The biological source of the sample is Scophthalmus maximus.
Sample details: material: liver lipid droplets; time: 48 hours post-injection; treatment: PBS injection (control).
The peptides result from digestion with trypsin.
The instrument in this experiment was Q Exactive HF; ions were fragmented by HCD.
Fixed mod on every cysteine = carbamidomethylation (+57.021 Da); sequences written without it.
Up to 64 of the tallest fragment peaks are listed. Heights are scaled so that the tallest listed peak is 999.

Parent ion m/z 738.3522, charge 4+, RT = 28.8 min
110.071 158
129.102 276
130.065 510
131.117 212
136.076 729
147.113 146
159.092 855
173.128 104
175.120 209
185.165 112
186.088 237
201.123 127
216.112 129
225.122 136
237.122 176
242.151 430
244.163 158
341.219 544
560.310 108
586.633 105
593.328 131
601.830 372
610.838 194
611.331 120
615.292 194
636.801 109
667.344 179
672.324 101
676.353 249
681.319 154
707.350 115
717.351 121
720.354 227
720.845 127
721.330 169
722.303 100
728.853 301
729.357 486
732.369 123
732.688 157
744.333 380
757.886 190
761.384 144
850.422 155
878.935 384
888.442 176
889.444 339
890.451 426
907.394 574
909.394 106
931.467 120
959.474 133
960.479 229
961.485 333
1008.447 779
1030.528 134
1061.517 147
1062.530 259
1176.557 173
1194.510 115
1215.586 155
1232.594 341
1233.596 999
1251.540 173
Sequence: IVHDKPVTGATTMYGQGWTYECNPPK
P(correct): 99%
Chemical formula: C131H196N34O40S2
Monoisotopic mass: 2949.3789 Da
Mass error: +0.3 ppm
Share of listed intensity explained: 46%
Backbone bonds with an ion: 13 of 25
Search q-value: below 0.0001
Residues whose order the peaks leave open: I1-T11, G15-Q16, C22-N23
Fragment matches: 159.092 imm W | 1008.447 y8 | 136.076 imm Y | 907.394 y7 | 341.219 y3 | 878.935 b17²⁺ | 744.333 y6 | 601.830 b12-H2O²⁺ | 129.102 y1-H2O | 676.353 b13²⁺ | 186.088 GQ internal | 615.292 y5 | 610.838 b12²⁺ | 757.886 b14²⁺ | 667.344 b13-H2O²⁺ | 1251.540 y10 | 110.071 imm H | 244.163 y2 | 850.422 b16²⁺ | 147.113 y1 | 201.123 VT internal | 1194.510 y9 | 185.165 a2 | 560.310 b11²⁺ | 173.128 VT-CO internal